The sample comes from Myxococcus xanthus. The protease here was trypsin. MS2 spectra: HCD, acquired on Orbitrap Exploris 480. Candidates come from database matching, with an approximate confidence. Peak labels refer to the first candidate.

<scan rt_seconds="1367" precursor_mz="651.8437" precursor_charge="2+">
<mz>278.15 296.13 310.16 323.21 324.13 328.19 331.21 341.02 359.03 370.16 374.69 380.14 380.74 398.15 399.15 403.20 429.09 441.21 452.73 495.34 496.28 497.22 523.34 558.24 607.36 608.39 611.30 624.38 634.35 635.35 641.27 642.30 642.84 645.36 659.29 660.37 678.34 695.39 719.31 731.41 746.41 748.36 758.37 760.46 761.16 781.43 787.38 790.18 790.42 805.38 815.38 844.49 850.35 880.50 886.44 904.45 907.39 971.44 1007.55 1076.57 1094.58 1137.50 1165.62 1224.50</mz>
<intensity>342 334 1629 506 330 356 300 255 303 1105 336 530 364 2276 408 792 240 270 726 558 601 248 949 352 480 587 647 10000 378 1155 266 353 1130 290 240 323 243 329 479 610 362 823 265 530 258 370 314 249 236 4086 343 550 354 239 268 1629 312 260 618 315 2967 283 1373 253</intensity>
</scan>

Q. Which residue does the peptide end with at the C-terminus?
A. R, arginine.

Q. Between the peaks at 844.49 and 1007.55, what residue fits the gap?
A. With a residue mass of 163.06, tyrosine (Y) matches the gap of 163.06.

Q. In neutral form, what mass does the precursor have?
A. Result 1301.673 Da; calc: (m/z − 1.00728) × 2.

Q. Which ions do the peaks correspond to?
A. 331.21 (y3); 660.37 (y6); 731.41 (y7); 844.49 (y8); 1007.55 (y9); 1094.58 (y10); 1165.62 (y11); 296.13 (b3); 1076.57 (y10-H2O); 642.84 (parent-H2O 2+)

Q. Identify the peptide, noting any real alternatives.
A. HASYLASLEGVR (99%)

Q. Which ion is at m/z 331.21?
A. Peak at m/z 331.21, assigned y3: the last 3 residues (GVR), charge 1+.

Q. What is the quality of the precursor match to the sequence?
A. Since the calculated m/z is 651.8437, the error works out to 0.0 ppm.